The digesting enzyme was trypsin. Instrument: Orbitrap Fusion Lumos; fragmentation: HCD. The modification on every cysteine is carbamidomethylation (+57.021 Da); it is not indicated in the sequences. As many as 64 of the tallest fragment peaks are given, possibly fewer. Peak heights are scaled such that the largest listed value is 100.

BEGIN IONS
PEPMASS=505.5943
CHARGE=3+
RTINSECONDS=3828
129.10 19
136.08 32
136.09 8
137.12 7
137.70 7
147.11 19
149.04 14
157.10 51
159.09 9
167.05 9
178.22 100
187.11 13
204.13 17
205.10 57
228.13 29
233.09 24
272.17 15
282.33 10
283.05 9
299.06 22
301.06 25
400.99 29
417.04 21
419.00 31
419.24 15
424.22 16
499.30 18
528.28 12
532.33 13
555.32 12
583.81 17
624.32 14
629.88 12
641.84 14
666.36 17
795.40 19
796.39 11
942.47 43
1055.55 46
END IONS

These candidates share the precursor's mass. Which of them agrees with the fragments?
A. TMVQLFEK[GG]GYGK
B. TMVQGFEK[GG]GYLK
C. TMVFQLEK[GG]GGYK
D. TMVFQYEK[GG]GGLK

Choice A, TMVQLFEK[GG]GYGK. Matches (b and y ions) = 10 for A, 5 for B, 6 for C and 3 for D.

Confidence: firm, 99%
Fragment matches:
y1 147.11
y2 204.13
y4 424.22
y5 666.36
y6 795.40
y7 942.47
y8 1055.55
y8^2 528.28
y10^2 641.84
b2 233.09
y1-H2O 129.10
y2-NH3 187.11
y9-NH3^2 583.81
a2 205.10
int VQ 228.13
immonium Y 136.08